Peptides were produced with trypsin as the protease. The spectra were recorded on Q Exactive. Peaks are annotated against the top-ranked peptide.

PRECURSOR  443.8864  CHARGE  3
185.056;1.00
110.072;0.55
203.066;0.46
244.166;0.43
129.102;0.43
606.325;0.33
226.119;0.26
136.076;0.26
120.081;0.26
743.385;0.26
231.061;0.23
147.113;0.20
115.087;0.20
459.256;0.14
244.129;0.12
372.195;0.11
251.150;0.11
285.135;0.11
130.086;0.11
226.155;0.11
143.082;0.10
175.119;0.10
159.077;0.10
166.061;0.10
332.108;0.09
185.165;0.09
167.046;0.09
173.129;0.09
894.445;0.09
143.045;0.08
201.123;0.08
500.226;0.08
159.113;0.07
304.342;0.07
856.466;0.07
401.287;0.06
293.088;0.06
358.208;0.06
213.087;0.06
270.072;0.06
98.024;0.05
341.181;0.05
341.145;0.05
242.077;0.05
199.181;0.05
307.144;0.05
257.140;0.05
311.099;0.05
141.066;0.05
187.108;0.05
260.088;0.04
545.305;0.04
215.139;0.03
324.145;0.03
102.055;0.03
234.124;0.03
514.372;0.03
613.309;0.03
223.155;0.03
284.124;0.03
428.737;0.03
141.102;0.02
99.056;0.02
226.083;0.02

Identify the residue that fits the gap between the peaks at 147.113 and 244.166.
Difference 97.053, in line with proline (P) (residue mass 97.053).

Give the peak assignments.
147.113,y1
244.166,y2
358.208,y3
459.256,y4
606.325,y5
743.385,y6
372.195,y6++
856.466,y7
428.737,y7++
231.061,b2
129.102,y1-H2O
130.086,y1-NH3
226.155,y2-H2O
341.181,y3-NH3
270.072,b3-H2O
203.066,a2
260.088,a3
159.113,int SV-CO
187.108,int SV
223.155,int IH-CO
226.119,int GSV-H2O
244.129,int GSV
251.150,int IH
257.140,int HF-CO
285.135,int HF
500.226,int HFTN
110.072,H immonium
120.081,F immonium

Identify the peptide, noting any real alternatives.
  DDGSVIHFTNPK: 99%